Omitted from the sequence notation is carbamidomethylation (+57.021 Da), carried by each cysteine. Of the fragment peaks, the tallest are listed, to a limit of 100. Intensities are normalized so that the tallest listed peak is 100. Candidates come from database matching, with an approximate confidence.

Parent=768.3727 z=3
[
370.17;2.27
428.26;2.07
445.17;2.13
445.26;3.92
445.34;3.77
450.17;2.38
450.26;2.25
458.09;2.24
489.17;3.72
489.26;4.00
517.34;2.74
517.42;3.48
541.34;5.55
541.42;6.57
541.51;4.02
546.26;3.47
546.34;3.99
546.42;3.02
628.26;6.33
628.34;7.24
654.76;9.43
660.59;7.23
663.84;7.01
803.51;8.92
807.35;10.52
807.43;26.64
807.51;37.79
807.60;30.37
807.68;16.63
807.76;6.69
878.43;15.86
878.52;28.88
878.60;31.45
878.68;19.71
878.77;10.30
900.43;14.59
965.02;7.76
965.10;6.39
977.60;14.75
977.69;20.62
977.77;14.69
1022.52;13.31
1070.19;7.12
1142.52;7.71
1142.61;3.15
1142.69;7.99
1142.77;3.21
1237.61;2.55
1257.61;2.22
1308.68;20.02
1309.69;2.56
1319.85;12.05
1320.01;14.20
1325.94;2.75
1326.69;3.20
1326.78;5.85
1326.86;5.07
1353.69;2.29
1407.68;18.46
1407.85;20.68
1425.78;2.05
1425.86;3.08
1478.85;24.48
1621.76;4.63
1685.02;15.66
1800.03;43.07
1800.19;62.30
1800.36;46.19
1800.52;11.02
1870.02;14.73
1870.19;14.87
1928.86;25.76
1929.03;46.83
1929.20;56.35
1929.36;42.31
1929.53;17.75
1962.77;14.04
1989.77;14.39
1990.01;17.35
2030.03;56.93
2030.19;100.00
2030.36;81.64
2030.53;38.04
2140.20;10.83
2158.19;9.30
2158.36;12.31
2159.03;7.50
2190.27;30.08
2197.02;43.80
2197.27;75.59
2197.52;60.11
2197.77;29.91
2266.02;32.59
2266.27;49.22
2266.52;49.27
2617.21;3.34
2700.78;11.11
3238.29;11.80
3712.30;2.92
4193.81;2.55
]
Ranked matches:
1. SGETEDTTIADLAVAFNTGQIK, carrying a sodium ion in place of a proton (+21.982 Da) at an undetermined site: 0.90
Assigned peaks:
mz,ion
428.26,y4-NH3
445.26,y4
489.26,y9++
546.34,y5
628.34,b12++
654.76,b13-H2O++
660.59,y6
663.84,b13++
803.51,b8-H2O
807.51,y7
878.60,y8
900.43,y17++
965.02,y18++
977.69,y9
1022.52,b20++
1070.19,b21-H2O++
1142.69,b11
1237.61,b12-H2O
1308.68,b13-H2O
1309.69,b13-H2O isotope
1326.78,b13
1407.85,b14-H2O
1425.86,b14
1478.85,b15-H2O
1685.02,y16
1800.19,y17
1929.20,y18
2030.19,y19
2140.20,b21-NH3

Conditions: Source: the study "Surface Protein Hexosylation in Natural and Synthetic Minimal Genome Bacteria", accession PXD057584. The study covers Mycoplasmoides genitalium G37 and Mycoplasma mycoides subsp. capri str. GM12. Recorded for this sample: strain: JCVI-Syn3A; material: membrane-enriched cell fraction; genotype: synthetic minimal genome; medium: SP4 medium with 3 mg/mL maltose; time: stationary phase; extract: trypsin/Lys-C digest, C18 cleanup. Digestion of the proteins employed trypsin. Instrument: LTQ Orbitrap Velos Pro. Expect fragment mass errors of up to 0.5 m/z.